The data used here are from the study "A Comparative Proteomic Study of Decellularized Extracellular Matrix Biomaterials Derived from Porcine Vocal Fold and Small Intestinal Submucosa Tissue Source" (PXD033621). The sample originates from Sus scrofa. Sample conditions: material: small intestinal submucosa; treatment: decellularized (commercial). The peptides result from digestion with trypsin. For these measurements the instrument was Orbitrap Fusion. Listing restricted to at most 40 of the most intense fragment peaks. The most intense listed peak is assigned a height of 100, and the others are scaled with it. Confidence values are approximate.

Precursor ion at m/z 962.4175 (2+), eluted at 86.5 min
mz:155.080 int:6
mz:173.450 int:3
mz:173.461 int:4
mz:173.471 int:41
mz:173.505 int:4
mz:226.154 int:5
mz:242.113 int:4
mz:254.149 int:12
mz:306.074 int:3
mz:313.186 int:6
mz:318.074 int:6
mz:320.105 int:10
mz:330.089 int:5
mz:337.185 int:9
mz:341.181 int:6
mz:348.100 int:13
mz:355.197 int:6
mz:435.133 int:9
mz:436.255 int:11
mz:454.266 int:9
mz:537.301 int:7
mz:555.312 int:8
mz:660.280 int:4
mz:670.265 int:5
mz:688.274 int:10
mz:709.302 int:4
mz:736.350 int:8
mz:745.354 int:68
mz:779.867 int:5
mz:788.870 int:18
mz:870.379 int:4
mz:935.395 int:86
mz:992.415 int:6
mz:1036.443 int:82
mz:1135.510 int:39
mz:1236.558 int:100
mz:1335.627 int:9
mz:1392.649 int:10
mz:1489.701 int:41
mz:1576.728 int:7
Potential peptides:
1) C[+58.0055]WSPGVTVTPEM[+31.9898]C[+58.0055]PIR 90%
Modifications: carboxymethylation on C1, dioxidation on M12 and carboxymethylation on C13
Chemical formula: C81H126N20O28S3
Calculated monoisotopic mass: 1922.8213 Da
Error: -0.4 ppm
Intensity explained: 85%
Cleavages seen: 9 of 15
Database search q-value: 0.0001
Observed mass: 1922.820 Da
Matched peaks: 155.08: internal PG; 242.11: internal SPG; 254.15: internal PGV; 320.11: a2; 330.09: b2-H2O; 341.18: internal SPGV; 348.10: b2; 355.20: internal PGVT; 435.13: b3; 454.27: internal PGVTV; 555.31: internal PGVTVT; 660.28: a6; 670.27: b6-H2O; 688.27: b6; 709.30: y5; 736.35: y13-H2O++; 745.35: y13++; 779.87: y14-H2O++; 788.87: y14++; 870.38: b8-H2O; 935.40: y7; 1036.44: y8; 1135.51: y9; 1236.56: y10; 1335.63: y11; 1392.65: y12; 1489.70: y13; 1576.73: y14